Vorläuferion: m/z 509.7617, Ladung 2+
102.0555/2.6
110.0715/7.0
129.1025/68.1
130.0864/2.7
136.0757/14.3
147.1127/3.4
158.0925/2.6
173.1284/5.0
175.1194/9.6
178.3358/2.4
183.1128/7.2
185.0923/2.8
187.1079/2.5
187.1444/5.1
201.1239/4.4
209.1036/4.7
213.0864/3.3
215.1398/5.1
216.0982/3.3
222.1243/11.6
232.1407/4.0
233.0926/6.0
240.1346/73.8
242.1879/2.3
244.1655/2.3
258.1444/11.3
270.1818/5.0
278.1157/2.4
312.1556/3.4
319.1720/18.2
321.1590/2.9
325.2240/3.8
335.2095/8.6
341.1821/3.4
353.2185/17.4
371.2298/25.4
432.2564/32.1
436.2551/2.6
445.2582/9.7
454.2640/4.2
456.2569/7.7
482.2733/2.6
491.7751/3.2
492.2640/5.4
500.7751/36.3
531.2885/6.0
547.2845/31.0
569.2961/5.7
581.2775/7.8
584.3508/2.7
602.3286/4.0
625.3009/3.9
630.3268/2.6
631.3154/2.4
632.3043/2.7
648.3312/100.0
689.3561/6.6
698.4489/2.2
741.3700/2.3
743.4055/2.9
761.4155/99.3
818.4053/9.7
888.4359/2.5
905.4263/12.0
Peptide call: ISESAGGIER
Estimated probability: 0.90
Modifications: none | Elemental formula: C41H71N13O17 | Mass error: -0.2 ppm | Bonds covered: 6 of 9 | Observed mass: 1017.509 Da | Order not shown by the fragments: G6-E9
Annotated peaks:
ion	m/z
immonium E	102.0555
y1-NH3	158.0925
a2	173.1284
y1	175.1194
b2-H2O	183.1128
b2	201.1239
b3-H2O	312.1556
y4-H2O	456.2569
y5	531.2885
y6	602.3286
y7	689.3561
y8	818.4053
y9	905.4263
Probably co-isolated: EKITDISGR/2 at m/z 509.78, with y2 232.1407, b2 258.1444, y3 319.1720, b3 371.2298, y4 432.2564, y5 547.2845, y6 648.3312, y7 761.4155

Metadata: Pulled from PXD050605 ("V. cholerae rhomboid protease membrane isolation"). Species: Vibrio cholerae O1 biovar El Tor str. N16961. Membrane fractions of Vibrio cholerae wild type, a glpG deletion mutant and an rssP insertion mutant were compared by label-free proteomics. The aim was to find proteins that need the rhomboid proteases GlpG or RssP for membrane localization. The sample: strain: N16961; material: membrane fraction; fraction: gel band 10. Peptides were produced with trypsin as the protease. These spectra were measured on Orbitrap Fusion Lumos.